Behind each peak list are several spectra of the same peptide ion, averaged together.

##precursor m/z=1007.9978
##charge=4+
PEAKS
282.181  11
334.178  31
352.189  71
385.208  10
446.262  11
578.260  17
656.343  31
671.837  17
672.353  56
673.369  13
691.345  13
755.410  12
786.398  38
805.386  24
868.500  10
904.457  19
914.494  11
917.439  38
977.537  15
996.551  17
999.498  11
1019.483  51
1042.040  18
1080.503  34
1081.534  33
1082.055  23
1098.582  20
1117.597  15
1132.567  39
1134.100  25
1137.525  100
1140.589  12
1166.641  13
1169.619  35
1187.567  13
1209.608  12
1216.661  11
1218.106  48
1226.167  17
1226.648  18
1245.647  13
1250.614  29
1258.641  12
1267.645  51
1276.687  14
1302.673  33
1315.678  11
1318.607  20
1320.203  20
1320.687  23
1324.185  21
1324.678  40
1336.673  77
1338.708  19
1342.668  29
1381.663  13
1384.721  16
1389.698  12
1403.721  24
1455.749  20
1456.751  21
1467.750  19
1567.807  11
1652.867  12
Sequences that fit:
1. ELDWEKTDGLMPVIVQ(deam)HAVSGEVLMLGYMNPEALDK [very likely]
Bonds covered: 11 of 35 | Protein match: Histidine biosynthesis bifunctional protein HisIE (hisI, P06989) | Residues: 9-44 | Order taken from the database: E1-L10, P12-V19, S20-L24, P31-E32, A33-K36
Peak labels:
  446.262 y4
  672.353 y6
  786.398 y7
  917.439 y8
  1080.503 y9
  1137.525 y10
  1250.614 y11
  1381.663 y12
  691.345 y12++
  904.457 y25+++
  1187.567 b10
  1318.607 b11
  1082.055 b19++
  1324.678 b24++
  805.386 b14-H2O++
  1209.608 b22-H2O++
  1315.678 b24-H2O++
  334.178 internal-LGY

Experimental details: Derived from Escherichia coli. Fragmentation method: HCD.